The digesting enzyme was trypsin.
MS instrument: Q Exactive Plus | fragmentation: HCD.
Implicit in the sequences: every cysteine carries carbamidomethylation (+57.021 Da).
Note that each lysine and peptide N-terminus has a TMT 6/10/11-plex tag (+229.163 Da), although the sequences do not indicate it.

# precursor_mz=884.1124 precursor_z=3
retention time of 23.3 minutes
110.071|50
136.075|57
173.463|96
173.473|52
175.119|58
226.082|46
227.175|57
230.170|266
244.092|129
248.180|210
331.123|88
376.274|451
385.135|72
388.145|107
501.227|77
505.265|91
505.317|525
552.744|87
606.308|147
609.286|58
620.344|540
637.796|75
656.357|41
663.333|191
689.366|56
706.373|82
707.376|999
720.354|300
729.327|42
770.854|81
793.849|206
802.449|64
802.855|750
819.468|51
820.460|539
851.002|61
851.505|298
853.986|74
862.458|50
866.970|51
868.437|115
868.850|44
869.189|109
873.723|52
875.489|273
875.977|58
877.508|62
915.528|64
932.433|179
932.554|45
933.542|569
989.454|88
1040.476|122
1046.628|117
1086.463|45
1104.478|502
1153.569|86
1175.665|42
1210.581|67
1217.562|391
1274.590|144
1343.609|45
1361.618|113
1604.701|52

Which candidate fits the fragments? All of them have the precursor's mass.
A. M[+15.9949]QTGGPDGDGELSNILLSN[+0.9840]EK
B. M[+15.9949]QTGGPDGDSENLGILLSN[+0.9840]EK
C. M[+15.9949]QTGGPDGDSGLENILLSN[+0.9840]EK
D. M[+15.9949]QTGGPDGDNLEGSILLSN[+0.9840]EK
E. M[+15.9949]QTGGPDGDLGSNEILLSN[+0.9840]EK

E.

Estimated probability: 0.99
Annotation: 226.082: internal NE-H2O, 227.175: internal IL, 230.170: whole tag, 244.092: internal NE, 331.123: internal SNE, 376.274: y1, 385.135: internal PDGD, 388.145: internal GSNE, 505.265: b2, 505.317: y2, 606.308: b3, 620.344: y3, 656.357: b5-CH4SO, 663.333: b4, 689.366: y4-H2O, 707.376: y4, 720.354: b5, 802.449: y5-H2O, 820.460: y5, 868.437: b7-CH4SO, 915.528: y6-H2O, 932.433: b7, 933.542: y6, 989.454: b8, 1040.476: b9-CH4SO, 1046.628: y7, 1086.463: b9-H2O, 1104.478: b9, 1153.569: b10-CH4SO, 1175.665: y8, 1210.581: b11-CH4SO, 1217.562: b10, 1274.590: b11, 1343.609: b12-H2O, 1361.618: b12, 1604.701: b14